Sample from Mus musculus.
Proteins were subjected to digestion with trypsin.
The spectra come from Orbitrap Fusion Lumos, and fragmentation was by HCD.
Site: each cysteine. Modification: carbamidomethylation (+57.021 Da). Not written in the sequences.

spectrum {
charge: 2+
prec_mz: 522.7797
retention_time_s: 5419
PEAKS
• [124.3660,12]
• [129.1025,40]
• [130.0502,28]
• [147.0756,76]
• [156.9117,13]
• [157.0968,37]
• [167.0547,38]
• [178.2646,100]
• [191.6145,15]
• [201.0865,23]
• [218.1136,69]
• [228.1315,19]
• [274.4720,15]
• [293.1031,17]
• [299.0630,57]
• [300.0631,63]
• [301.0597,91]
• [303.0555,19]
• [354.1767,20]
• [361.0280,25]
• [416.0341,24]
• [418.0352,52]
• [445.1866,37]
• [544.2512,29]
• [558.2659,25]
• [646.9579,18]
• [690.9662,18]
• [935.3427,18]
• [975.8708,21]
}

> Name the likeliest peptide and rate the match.
* [Carbamyl]-LACGVIGIAQ (prob. 90%)

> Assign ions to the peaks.
a1: 129.1025
y1-NH3: 130.0502
y1: 147.0756
b1: 157.0968
y2-NH3: 201.0865
y2: 218.1136
b2: 228.1315
b4: 445.1866
b5: 544.2512

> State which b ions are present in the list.
b1, b2, b4 and b5.

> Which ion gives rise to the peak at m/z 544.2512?
m/z 544.2512 is identified as b5, representing the first 5 residues (LACGV), charge 1+.

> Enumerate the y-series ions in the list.
y1 and y2.